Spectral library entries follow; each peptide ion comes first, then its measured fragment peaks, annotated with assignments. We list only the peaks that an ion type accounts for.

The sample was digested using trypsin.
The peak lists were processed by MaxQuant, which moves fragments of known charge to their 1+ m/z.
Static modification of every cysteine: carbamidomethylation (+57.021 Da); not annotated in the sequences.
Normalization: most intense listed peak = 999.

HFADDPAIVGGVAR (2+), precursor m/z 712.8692
110.071	644	immonium H
120.081	220	immonium F
158.092	75	y_1-NH3
175.119	279	y_1
228.135	114	internal GVA
257.139	423	a_2
285.134	506	b_2
338.156	95	b_3-H2O
558.335	89	y_6
586.223	202	b_5
839.512	999	y_9
954.537	103	y_10
1069.566	90	y_11
1140.599	570	y_12
1287.674	252	y_13
Conf.: 99%

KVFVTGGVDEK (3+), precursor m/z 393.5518
102.055	40	immonium E
120.081	999	immonium F
129.102	562	y_1-H2O
130.086	90	y_1-NH3
147.113	137	y_1
258.144	93	y_2-H2O
276.155	67	y_2
375.239	62	b_3
391.185	114	y_3
446.309	42	a_4
474.311	50	b_4
516.762	60	b_10^2
547.273	50	y_5
604.290	150	y_6
Conf.: 99%

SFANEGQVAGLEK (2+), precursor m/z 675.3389
101.071	142	immonium Q
120.081	236	immonium F
129.102	404	y_1-H2O
130.086	166	y_1-NH3
147.113	308	y_1
207.113	999	a_2
228.135	93	internal VAG
235.108	462	b_2
258.144	87	y_2-H2O
276.155	87	y_2
306.145	123	b_3
446.262	274	y_4
517.300	391	y_5
616.367	193	y_6
744.427	74	y_7
801.448	543	y_8
930.488	249	y_9
1044.530	269	y_10
1115.569	317	y_11
Conf.: 99%

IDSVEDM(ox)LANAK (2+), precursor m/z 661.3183
129.102	749	y_1-H2O
130.086	234	y_1-NH3
147.113	531	y_1
201.123	566	a_2
229.118	767	b_2
298.141	380	b_3-H2O
316.155	393	b_3
332.193	284	y_3
403.229	335	y_4
516.319	160	y_5
663.346	206	y_6
714.376	183	y_7-CH4SO
778.375	387	y_7
843.420	543	y_8-CH4SO
907.420	999	y_8
1093.515	365	y_10
1144.544	285	y_11-CH4SO
1208.552	233	y_11
Conf.: 99%

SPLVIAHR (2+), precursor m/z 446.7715
110.072	206	immonium H
157.097	403	a_2
175.119	420	y_1
185.092	375	b_2
280.166	86	b_3-H2O
298.177	446	b_3
310.212	60	internal PLV
312.178	97	y_2
369.251	83	a_4
383.215	346	y_3
397.246	120	b_4
479.273	48	y_4-NH3
496.300	999	y_4
595.368	973	y_5
708.452	718	y_6
805.508	197	y_7
Conf.: 99%